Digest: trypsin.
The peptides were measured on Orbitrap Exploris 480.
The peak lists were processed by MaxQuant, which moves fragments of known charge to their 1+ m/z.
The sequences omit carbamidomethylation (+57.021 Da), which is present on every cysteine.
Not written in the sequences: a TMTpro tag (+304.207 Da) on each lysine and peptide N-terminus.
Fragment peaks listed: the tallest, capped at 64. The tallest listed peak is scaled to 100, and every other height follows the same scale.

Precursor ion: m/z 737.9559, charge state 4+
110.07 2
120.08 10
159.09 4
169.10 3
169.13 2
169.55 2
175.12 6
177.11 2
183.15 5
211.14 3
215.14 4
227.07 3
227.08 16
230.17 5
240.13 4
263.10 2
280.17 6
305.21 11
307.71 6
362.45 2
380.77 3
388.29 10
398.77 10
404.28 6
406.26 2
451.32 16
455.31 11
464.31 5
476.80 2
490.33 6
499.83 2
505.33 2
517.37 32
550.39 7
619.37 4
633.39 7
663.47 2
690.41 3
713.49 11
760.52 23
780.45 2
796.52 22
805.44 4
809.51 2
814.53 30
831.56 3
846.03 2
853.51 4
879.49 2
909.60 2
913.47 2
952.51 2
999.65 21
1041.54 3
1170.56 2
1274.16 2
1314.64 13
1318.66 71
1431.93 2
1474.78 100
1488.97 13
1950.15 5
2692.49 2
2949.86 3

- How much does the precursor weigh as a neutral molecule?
  Multiplying (m/z − 1.00728) by 4 gives a neutral mass of 2947.794 Da.

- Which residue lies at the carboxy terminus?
  Lysine, written K.

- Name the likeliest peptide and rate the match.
  VLPVTIAFDAEGKPAAPLVK
ID confidence: 0.99
Also possible: none

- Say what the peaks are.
  imm. F 120.08, internal PAA 240.13, tag ion 305.21, y4++ 380.77, b1 404.28, y1 451.32, b2 517.37, y2 550.39, internal EGK 619.37, y3 663.47, internal AEGK 690.41, b4 713.49, y4 760.52, b5-H2O 796.52, y10++ 809.51, b5 814.53, y5 831.56, b6-H2O 909.60, y7 999.65, y9 1488.97, b13 1950.15

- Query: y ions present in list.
  y1, y2, y3, y4, y5, y7, y9 and y10.

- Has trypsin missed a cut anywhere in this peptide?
  None present.

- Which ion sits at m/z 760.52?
  m/z 760.52 is labelled y4, which refers to the last 4 residues (PLVK), charge 1+.

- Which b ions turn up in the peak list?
  b1, b2, b4, b5 and b13.